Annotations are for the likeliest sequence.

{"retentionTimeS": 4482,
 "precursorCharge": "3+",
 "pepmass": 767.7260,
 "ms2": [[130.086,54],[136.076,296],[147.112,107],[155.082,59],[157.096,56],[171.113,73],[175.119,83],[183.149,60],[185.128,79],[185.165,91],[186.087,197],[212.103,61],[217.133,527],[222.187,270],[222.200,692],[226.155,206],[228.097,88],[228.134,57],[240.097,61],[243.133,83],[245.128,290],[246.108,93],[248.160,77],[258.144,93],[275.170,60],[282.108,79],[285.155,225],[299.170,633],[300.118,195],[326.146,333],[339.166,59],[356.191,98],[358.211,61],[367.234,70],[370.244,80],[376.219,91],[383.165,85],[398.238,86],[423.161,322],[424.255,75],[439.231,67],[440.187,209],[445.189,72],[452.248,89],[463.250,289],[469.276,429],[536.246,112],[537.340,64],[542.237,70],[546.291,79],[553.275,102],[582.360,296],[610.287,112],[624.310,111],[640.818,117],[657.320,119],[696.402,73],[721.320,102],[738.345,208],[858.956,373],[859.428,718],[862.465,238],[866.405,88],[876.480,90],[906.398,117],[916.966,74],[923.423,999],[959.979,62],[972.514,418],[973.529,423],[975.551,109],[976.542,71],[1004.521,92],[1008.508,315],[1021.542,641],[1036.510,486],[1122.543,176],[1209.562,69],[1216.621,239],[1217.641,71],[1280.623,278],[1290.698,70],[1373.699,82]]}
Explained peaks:
147.112 y1 +K
275.170 y2 +Q
376.219 y3 +T
463.250 y4 +S
610.287 y5 +M[Oxidation]
738.345 y6 +Q
866.405 y7 +Q
923.423 y8 +G
1036.510 y9 +L
1280.623 y11 +PF
640.818 y11++
171.113 b2 +IG
299.170 b3 +Q
398.238 b4 +V
469.276 b5 +A
582.360 b6 +I
696.402 b8 +GG
1021.542 b12
130.086 y1-NH3
258.144 y2-NH3
358.211 y3-H2O
546.291 y5-CH4SO
721.320 y6-NH3
859.428 y8-CH4SO
906.398 y8-NH3
972.514 y9-CH4SO
452.248 b5-NH3
1004.521 b12-NH3
370.244 a4
212.103 int(GGP)
228.134 int(IGG)
285.155 int(GQV)
326.146 int(PGGN)
356.191 int(GQVA)
Rank 1: IGQVAIGGPGGNPFLGQQM[Oxidation]STQK
Certainty: 99%
Modified residues: oxidation on M19; Share of listed intensity explained: 51%; Bonds covered: 16 of 22; Taxon: Cajanus cajan

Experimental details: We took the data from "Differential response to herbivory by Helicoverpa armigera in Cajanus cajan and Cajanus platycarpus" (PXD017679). The origin of the sample is Cajanus cajan. Digest: trypsin. The measurements were made on Q Exactive HF.